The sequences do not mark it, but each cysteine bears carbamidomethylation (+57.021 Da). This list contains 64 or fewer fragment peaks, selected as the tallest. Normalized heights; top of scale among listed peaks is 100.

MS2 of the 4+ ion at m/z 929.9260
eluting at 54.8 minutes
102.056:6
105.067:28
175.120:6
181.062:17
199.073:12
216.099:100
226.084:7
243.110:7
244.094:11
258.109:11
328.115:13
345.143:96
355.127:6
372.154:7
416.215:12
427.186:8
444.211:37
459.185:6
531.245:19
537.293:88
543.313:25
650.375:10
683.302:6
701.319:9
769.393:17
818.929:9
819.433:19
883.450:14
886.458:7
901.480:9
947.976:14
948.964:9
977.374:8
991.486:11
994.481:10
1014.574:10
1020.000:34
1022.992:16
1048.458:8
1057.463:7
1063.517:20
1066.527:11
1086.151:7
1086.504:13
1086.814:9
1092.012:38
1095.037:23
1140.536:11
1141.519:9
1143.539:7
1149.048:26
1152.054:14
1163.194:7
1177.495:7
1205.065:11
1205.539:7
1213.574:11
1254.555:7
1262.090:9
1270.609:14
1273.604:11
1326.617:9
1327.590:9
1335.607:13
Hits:
1) SQEVSSTSNQENENGSGSEEVCYTVINHIPHQR | 0.99
Molecular formula: C150H234N48O61S
Explained intensity: 65%
Taxon: Homo sapiens
Interpreted peaks: [(102.06, "immonium E"), (175.12, "y(1)"), (199.07, "b(2)-NH3"), (216.10, "b(2)"), (226.08, "EN-H2O internal"), (243.11, "NQ internal"), (244.09, "EN internal"), (258.11, "QE internal"), (328.12, "b(3)-NH3"), (345.14, "b(3)"), (372.15, "NQE internal"), (416.22, "a(4)"), (427.19, "b(4)-NH3"), (444.21, "b(4)"), (459.19, "SNQE internal"), (531.25, "b(5)"), (537.29, "y(4)"), (650.38, "y(5)"), (701.32, "b(7)-H2O"), (769.39, "y(12)^2"), (818.93, "y(13)^2"), (883.45, "y(14)^2"), (901.48, "y(7)"), (947.98, "y(15)^2"), (991.49, "y(16)^2"), (1014.57, "y(8)"), (1020.00, "y(17)^2"), (1048.46, "b(10)"), (1063.52, "y(18)^2"), (1140.54, "y(20)-NH3^2"), (1149.05, "y(20)^2"), (1177.50, "b(11)"), (1205.07, "y(21)-NH3^2"), (1213.57, "y(21)^2"), (1262.09, "y(22)-NH3^2")]

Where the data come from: Species: Homo sapiens. Sample details: extract: whole proteome; method: triplex SILAC (light/medium/heavy), basic reversed-phase fractionation, Q Exactive; silac mix: light DMSO, medium lenalidomide 1 uM, heavy lenalidomide 10 uM; fraction: 22. Enzyme: trypsin. For these spectra the fragmentation method was HCD.